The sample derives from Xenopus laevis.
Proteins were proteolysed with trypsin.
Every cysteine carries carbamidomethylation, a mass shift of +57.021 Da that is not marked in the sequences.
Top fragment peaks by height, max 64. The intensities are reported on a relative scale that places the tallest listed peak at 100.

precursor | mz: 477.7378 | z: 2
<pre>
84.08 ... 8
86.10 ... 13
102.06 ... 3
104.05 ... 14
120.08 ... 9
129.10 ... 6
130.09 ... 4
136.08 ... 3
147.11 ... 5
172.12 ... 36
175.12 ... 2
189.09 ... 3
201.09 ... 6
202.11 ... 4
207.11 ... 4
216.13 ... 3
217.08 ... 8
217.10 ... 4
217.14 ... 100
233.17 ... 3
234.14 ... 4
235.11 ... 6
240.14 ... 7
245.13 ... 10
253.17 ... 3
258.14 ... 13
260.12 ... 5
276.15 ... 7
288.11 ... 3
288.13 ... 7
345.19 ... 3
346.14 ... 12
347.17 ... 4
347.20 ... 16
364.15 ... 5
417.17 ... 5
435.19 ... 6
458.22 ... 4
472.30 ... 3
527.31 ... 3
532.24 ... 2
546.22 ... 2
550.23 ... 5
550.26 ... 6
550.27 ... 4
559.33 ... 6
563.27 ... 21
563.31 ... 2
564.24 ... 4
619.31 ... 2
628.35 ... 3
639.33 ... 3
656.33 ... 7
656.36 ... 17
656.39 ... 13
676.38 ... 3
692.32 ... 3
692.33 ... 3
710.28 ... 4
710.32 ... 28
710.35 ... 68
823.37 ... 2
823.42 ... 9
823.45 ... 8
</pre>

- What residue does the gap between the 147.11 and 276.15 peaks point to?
  Gap 129.04: glutamate (E), residue mass 129.04.

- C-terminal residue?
  Lysine, i.e. K.

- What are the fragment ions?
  [(217.14, "a2"), (710.35, "y6"), (563.27, "y5"), (347.20, "y3"), (104.05, "imm. M"), (258.14, "y2-H2O"), (86.10, "imm. L/I"), (346.14, "int. FSE-H2O"), (245.13, "b2"), (120.08, "imm. F"), (823.42, "y7"), (217.08, "int. SE"), (84.08, "imm. K-NH3"), (276.15, "y2"), (235.11, "int. FS"), (435.19, "int. FSEA"), (129.10, "y1-H2O"), (201.09, "int. EA"), (417.17, "int. SEAE"), (364.15, "int. FSE"), (147.11, "y1"), (217.10, "int. FS-H2O"), (207.11, "int. FS-CO"), (458.22, "y4-H2O"), (130.09, "y1-NH3"), (692.33, "y6-H2O"), (102.06, "imm. E"), (189.09, "int. SE-CO"), (546.22, "y5-NH3")]

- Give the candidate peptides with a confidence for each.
  MIFSEAEK
Probability correct: 99%

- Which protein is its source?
  MGC82602 protein (MGC82602, Q6GPU5), residues 1 to 8 (not unique: other genes encoding it, 1).

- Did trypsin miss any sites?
  None.

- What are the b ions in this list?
  b2.

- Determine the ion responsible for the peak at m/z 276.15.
  The peak at m/z 276.15 is y2: the last 2 residues (EK), charge 1+.